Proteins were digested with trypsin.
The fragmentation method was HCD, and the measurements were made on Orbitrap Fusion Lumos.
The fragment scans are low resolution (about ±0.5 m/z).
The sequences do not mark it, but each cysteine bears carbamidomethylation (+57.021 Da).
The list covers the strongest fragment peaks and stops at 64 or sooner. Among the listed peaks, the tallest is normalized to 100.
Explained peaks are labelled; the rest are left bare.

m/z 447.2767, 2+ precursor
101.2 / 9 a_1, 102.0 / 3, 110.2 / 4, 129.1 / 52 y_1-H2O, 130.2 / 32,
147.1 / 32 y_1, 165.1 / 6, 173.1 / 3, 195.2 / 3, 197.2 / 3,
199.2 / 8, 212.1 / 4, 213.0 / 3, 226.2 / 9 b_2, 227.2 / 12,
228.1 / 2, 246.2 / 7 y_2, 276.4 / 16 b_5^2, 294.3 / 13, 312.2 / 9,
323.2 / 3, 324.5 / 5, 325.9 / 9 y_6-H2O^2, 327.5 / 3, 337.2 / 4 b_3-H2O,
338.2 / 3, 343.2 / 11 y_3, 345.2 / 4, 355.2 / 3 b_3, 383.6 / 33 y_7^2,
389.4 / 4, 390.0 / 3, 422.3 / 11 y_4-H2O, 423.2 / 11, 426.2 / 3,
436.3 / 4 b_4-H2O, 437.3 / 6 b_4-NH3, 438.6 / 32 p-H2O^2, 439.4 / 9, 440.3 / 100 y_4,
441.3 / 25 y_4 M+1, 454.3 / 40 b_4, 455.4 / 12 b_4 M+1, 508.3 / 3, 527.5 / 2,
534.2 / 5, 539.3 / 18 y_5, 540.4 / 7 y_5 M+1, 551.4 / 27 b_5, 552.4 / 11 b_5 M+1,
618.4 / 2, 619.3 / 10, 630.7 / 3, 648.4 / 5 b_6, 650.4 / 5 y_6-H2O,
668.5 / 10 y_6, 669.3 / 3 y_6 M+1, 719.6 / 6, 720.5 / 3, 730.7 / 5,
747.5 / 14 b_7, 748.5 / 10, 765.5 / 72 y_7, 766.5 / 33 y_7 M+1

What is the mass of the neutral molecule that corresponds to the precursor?
892.539 Da. Working: subtract the proton mass 1.00728 from the m/z, then multiply by 2.

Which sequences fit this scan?
1. KPEVPPVK (99%)

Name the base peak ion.
Peak at m/z 440.3, assigned y_4: the last 4 residues (PPVK), charge 1+.